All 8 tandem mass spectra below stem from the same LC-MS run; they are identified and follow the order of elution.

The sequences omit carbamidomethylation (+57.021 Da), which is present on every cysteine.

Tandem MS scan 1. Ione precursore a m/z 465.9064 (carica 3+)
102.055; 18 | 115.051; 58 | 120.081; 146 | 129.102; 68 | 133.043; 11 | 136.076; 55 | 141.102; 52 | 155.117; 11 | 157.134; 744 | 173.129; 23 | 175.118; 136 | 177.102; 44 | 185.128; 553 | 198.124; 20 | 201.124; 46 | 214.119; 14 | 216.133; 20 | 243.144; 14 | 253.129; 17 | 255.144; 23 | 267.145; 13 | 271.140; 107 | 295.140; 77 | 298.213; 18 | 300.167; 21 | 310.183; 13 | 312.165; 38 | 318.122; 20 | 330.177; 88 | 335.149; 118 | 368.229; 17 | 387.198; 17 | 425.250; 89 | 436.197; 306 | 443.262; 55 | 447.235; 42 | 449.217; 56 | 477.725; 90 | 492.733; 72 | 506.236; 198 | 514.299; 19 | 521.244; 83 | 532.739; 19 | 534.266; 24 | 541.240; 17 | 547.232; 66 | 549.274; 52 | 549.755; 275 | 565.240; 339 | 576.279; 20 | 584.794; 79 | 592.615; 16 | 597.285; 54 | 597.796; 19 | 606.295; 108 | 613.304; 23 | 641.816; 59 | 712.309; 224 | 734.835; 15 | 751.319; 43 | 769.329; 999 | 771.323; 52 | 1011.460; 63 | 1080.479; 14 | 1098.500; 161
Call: LALSK(+114.04)GFETCR (99%)
Cleavages seen: 10 of 10 | Protein's organism: Mus musculus | Residues whose order the peaks leave open: none
Peak labels: 769.33 y6 | 157.13 a2 | 185.13 b2 | 565.24 y4 | 436.20 y3 | 549.76 y8^2 | 712.31 y5 | 506.24 y7^2 | 1098.50 y8 | 120.08 immonium F | 175.12 y1 | 335.15 y2 | 606.30 y9^2 | 425.25 internal-LSK(+114.04)-H2O | 330.18 internal-SK(+114.04) | 547.23 y4-H2O | 1011.46 y7 | 641.82 y10^2 | 443.26 internal-LSK(+114.04) | 597.29 y9-H2O^2 | 201.12 internal-LS | 751.32 y6-H2O | 447.24 internal-K(+114.04)GF | 312.17 internal-SK(+114.04)-H2O | 534.27 internal-SK(+114.04)GF | 173.13 internal-LS-CO | 300.17 internal-K(+114.04)G | 318.12 y2-NH3 | 576.28 internal-K(+114.04)GFE | 514.30 internal-ALSK(+114.04) | 298.21 b3 | 102.06 immonium E | 541.24 y8-NH3^2 | 387.20 internal-SK(+114.04)G | 1080.48 y8-H2O | 133.04 immonium C(cam)

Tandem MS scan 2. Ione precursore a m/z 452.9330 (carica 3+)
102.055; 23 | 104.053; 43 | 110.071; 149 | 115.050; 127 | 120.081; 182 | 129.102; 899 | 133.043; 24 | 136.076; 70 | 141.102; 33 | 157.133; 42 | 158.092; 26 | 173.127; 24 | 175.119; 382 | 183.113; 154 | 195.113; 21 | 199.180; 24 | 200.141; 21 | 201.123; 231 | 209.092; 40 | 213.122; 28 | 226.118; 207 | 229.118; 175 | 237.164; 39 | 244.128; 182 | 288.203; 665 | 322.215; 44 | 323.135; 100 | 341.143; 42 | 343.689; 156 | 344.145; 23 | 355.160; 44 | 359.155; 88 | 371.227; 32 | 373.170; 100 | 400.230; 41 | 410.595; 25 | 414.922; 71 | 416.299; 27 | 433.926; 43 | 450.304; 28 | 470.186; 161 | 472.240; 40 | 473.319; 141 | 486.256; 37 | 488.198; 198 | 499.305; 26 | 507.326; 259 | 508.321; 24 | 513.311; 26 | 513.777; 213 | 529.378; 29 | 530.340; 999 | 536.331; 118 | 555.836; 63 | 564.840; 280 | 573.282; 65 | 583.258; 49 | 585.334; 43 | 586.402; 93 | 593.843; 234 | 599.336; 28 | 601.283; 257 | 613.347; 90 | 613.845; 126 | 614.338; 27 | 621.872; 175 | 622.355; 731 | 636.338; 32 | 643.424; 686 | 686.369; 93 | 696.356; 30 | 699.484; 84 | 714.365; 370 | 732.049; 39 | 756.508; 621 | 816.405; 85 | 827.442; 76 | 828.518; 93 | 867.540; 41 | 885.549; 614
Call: LDDKELLK(+114.04)LR (99%)
Cleavages seen: 9 of 9 | Protein's organism: Mus musculus | Residues whose order the peaks leave open: none
Peak labels: 530.34 y3 | 622.36 y9^2 | 643.42 y4 | 288.20 y2 | 756.51 y5 | 885.55 y6 | 175.12 y1 | 714.37 b6 | 564.84 y8^2 | 507.33 y7^2 | 601.28 b5 | 201.12 a2 | 488.20 internal-DDKE | 244.13 internal-DK | 229.12 b2 | 613.85 y9-NH3^2 | 373.17 internal-DKE | 686.37 a6 | 613.35 y9-H2O^2 | 359.16 internal-DDK | 827.44 b7 | 555.84 y8-H2O^2 | 322.22 y4^2 | 355.16 internal-DKE-H2O | 867.54 y6-H2O | 472.24 b4 | 486.26 internal-DKEL | 371.23 internal-KEL | 696.36 b6-H2O | 513.31 y3-NH3 | 158.09 y1-NH3 | 102.06 immonium E | 344.15 b3

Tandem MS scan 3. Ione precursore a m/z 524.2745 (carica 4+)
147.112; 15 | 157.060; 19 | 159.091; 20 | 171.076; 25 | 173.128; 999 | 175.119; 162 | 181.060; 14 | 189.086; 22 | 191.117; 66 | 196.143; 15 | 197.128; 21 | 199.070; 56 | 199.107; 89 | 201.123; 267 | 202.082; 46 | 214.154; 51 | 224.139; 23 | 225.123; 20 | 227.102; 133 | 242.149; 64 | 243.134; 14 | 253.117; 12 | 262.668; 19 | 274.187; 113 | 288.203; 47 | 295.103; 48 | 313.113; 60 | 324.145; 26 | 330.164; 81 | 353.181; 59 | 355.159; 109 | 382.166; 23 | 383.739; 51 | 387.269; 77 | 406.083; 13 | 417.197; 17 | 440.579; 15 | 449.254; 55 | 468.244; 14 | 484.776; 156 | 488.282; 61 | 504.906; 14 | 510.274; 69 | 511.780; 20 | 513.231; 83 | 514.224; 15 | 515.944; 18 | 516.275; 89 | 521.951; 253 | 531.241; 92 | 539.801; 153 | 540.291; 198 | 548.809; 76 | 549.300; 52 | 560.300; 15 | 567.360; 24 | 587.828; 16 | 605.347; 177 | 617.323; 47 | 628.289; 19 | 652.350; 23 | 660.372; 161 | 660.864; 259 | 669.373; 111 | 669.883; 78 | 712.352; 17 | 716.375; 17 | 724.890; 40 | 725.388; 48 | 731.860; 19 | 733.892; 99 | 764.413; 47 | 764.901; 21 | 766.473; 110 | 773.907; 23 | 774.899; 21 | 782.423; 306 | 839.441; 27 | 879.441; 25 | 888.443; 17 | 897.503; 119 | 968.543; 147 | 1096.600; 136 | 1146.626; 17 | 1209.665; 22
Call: SLESNPEQLQAMK(+114.04)HIVR (99%)
Cleavages seen: 15 of 16 | Protein's organism: Mus musculus | Residues whose order the peaks leave open: S1-L2
Peak labels: 173.13 a2 | 782.42 y12^2 | 201.12 b2 | 660.86 y10-NH3^2 | 521.95 y12^3 | 540.29 y8-NH3^2 | 605.35 y9^2 | 175.12 y1 | 484.78 y7^2 | 968.54 y7 | 1096.60 y8 | 227.10 internal-PE | 897.50 y6 | 274.19 y2 | 669.37 y10^2 | 766.47 y5 | 355.16 internal-PEQ | 733.89 y11^2 | 531.24 b5 | 199.11 internal-PE-CO | 513.23 b5-H2O | 330.16 b3 | 387.27 y3 | 548.81 y8^2 | 242.15 internal-QL | 449.25 y6^2 | 383.74 y5^2 | 214.15 internal-QL-CO | 725.39 y11-NH3^2 | 202.08 internal-SN | 724.89 y11-H2O^2 | 839.44 y13^2 | 773.91 y12-NH3^2 | 1209.67 y9 | 225.12 internal-LE-H2O | 262.67 y4^2 | 628.29 b6 | 417.20 b4 | 468.24 internal-PEQL | 243.13 internal-LE

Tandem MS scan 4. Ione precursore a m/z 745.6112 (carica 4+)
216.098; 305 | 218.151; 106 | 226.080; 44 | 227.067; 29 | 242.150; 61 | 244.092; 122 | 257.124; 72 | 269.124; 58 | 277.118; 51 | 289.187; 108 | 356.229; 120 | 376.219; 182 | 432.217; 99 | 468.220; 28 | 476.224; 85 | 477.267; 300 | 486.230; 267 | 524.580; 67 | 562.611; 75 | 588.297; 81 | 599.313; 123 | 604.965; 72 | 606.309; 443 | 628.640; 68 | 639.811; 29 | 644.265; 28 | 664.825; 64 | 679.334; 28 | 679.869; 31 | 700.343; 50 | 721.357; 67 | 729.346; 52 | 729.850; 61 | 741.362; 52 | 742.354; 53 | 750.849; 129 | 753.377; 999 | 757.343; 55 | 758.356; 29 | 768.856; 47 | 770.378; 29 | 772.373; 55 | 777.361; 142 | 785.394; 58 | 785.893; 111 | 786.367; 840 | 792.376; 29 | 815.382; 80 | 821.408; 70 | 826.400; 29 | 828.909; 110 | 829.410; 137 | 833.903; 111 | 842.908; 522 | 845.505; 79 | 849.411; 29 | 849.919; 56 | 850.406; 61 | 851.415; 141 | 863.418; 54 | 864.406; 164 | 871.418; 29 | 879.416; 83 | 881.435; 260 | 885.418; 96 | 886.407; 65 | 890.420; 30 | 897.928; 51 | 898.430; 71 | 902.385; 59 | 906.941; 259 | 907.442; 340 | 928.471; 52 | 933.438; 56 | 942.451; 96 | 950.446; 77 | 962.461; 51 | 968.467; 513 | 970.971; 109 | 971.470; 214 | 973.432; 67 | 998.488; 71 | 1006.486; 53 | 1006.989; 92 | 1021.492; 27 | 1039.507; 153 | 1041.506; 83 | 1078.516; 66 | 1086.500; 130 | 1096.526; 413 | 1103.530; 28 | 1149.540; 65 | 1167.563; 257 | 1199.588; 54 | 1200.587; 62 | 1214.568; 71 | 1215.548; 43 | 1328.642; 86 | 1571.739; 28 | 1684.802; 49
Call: DQK(+114.04)LSELDDRADALQAGASQFETSAAK (99%)
Cleavages seen: 19 of 26 | Residues whose order the peaks leave open: D1-Q2, S5-E6, D8-D12, A26-K27
Peak labels: 753.38 y7 | 786.37 b13^2 | 842.91 b14^2 | 968.47 y9 | 606.31 y6 | 1096.53 y11 | 907.44 b15^2 isotope | 216.10 a2 | 477.27 y5 | 486.23 b3 | 881.44 y8 | 906.94 b15^2 | 1167.56 y12 | 971.47 b17^2 isotope | 376.22 y4 | 864.41 y8-NH3 | 1039.51 y10 | 777.36 b13-H2O^2 | 750.85 b12^2 | 599.31 b4 | 244.09 b2 | 356.23 internal-K(+114.04)L | 833.90 b14-H2O^2 | 970.97 b17^2 | 289.19 y3 | 218.15 y2 | 432.22 y8-H2O^2 | 942.45 b16^2 | 1006.99 b18^2 isotope | 476.22 y9-NH3^2 | 588.30 y6-H2O | 815.38 b6 | 604.97 b15^3 | 257.12 internal-QAG | 898.43 b15-NH3^2 | 628.64 b16^3 | 524.58 b13^3 | 1078.52 y11-H2O | 242.15 internal-LQ | 863.42 y8-H2O | 1006.49 b18^2 | 928.47 b7 | 741.36 precursor-NH3^4 | 897.93 b15-H2O^2 | 962.46 b17-NH3^2 | 277.12 internal-FE | 700.34 b19^3 | 1684.80 b14 | 226.08 b2-H2O | 227.07 b2-NH3 | 1571.74 b13 | 468.22 b3-H2O | 1021.49 y10-H2O

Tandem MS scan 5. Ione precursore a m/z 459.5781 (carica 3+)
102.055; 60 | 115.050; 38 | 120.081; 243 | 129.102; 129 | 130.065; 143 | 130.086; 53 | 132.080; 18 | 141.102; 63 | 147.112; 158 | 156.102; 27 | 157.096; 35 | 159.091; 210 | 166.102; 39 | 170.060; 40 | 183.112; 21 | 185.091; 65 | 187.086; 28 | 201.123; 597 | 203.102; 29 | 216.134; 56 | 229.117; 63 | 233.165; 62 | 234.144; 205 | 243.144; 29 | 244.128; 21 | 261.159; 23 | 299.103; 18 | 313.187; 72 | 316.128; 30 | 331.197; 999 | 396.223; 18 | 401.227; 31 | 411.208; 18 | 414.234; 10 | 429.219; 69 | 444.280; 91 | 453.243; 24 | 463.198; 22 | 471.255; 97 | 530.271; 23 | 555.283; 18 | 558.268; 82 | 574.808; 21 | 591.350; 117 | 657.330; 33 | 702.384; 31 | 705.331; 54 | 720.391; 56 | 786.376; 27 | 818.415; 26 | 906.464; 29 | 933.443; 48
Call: DIK(+114.04)WEFIPSK (99%)
Cleavages seen: 8 of 9 | Protein's organism: Mus musculus | Residues whose order the peaks leave open: D1-I2
Peak labels: 331.20 y3 | 201.12 a2 | 120.08 immonium F | 159.09 immonium W | 234.14 y2 | 147.11 y1 | 129.10 y1-H2O | 591.35 y5 | 471.26 b3 | 444.28 y4 | 558.27 internal-K(+114.04)WE | 313.19 y3-H2O | 185.09 internal-PS | 229.12 b2 | 233.17 internal-FI-CO | 102.06 immonium E | 720.39 y6 | 216.13 y2-H2O | 705.33 internal-K(+114.04)WEF | 130.09 y1-NH3 | 933.44 b6 | 166.10 y3^2 | 157.10 y3-H2O^2 | 657.33 b4 | 702.38 y6-H2O | 316.13 internal-WE | 906.46 y7 | 786.38 b5 | 453.24 b3-H2O | 261.16 internal-FI | 463.20 internal-WEF | 574.81 y8^2

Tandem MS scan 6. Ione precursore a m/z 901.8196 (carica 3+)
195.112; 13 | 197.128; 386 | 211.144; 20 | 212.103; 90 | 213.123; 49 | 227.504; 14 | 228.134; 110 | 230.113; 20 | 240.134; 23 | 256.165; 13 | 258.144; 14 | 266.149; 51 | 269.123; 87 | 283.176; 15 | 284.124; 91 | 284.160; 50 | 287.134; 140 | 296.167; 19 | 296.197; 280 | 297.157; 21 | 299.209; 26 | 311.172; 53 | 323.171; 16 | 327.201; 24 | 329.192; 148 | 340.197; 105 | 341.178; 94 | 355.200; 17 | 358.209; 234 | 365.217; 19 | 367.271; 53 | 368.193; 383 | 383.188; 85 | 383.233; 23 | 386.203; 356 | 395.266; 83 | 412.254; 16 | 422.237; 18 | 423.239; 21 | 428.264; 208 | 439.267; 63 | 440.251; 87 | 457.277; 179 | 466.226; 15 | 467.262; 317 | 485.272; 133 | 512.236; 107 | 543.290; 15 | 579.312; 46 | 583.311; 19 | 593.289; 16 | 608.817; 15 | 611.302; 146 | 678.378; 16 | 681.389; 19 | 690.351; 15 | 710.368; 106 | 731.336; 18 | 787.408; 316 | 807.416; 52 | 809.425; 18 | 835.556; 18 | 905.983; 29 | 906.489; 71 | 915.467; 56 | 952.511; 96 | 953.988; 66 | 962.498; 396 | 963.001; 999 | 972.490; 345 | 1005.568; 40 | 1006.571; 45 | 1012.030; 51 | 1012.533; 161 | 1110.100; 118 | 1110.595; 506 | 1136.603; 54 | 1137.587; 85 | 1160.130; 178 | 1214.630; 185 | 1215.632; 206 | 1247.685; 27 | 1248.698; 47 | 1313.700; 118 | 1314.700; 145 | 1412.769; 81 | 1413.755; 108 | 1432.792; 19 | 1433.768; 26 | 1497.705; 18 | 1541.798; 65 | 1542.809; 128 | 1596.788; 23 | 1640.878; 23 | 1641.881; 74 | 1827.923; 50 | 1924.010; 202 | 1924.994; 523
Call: GTAGVVPVVPGEVEVVK(+114.04)GQPFDVGPR (99%)
Cleavages seen: 18 of 25 | Protein's organism: Mus musculus | Residues whose order the peaks leave open: G1-A3, P7-V8, P10-E12, G24-R26
Peak labels: 962.50 y17^2 | 368.19 b5-H2O | 386.20 b5 | 972.49 y9 | 467.26 b6-H2O | 787.41 y7 | 296.20 internal-VVP | 358.21 a5 | 428.26 y4 | 1215.63 y10 isotope | 1924.01 y17 | 1214.63 y10 | 457.28 a6 | 329.19 y3 | 611.30 internal-PGEVEV | 1314.70 y25-H2O^2 | 287.13 b4 | 485.27 b6 | 1110.10 y20^2 | 1313.70 y11 | 228.13 internal-AGV | 512.24 internal-PGEVE | 284.12 internal-PGE | 212.10 b3-H2O | 269.12 b4-H2O | 395.27 internal-VVPV | 1412.77 y12 | 953.99 y17-NH3^2 | 1541.80 y13 | 915.47 y8 | 1012.03 y18^2 | 579.31 internal-PVVPGE | 327.20 internal-AGVV | 1640.88 y14 | 230.11 b3 | 681.39 b8 | 543.29 y5 | 690.35 y6 | 256.17 internal-GVV

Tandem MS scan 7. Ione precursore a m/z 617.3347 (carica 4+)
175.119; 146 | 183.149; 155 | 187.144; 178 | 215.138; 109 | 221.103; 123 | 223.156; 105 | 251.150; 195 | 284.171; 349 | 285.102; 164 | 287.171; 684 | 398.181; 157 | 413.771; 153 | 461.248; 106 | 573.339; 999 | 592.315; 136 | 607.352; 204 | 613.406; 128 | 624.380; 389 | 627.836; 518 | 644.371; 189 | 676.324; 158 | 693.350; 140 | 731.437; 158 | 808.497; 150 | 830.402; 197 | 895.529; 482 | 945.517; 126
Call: M(+15.99)HIFKPVSVQAMWSALQVLHK (90%)
Cleavages seen: 9 of 20 | Protein's organism: Mus musculus | Residues whose order the peaks leave open: M1-H2, F4-Q10, A15-L16, Q17-L19, H20-K21
Peak labels: 627.84 b11^2 | 895.53 y8 | 624.38 y5 | 284.17 y2 | 607.35 y5-NH3 | 251.15 internal-HI | 285.10 b2 | 398.18 b3 | 808.50 y7 | 693.35 b12^2 | 592.32 b10^2 | 221.10 b2-CH4SO | 223.16 internal-HI-CO

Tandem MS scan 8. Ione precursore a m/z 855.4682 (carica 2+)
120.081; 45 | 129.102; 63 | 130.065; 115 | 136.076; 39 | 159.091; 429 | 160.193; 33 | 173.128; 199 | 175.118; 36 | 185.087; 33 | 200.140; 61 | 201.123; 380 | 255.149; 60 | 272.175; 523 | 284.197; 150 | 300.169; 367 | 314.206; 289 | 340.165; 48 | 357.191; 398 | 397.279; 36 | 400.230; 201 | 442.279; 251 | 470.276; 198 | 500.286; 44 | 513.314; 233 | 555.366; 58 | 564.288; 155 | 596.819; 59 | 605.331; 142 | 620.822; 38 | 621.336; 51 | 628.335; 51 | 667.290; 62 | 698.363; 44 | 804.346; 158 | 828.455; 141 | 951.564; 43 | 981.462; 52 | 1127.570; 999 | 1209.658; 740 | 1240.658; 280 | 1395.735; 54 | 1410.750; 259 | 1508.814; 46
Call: WLGILPLLHTCMQK (90%)
Cleavages seen: 6 of 13 | Protein's organism: Mus musculus | Residues whose order the peaks leave open: W1-L2, P6-L8, T10-K14
Peak labels: 1127.57 y9 | 272.18 a2 | 159.09 immonium W | 357.19 b3 | 300.17 b2 | 1240.66 y10 | 1410.75 y12 | 442.28 a4 | 513.31 b9-H2O^2 | 470.28 b4 | 804.35 y6 | 564.29 y9^2 | 284.20 internal-LGI | 129.10 y1-H2O | 667.29 y5 | 620.82 y10^2 | 397.28 internal-LGIL

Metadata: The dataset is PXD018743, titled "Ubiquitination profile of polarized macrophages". Source organism: Mus musculus. The sample: material: macrophages; treatment: lipopolysaccharide; extract: K-ε-GG ubiquitin remnant peptide enrichment. Digestion enzyme: trypsin. Instrument used: Q Exactive. Fragmentation used: HCD.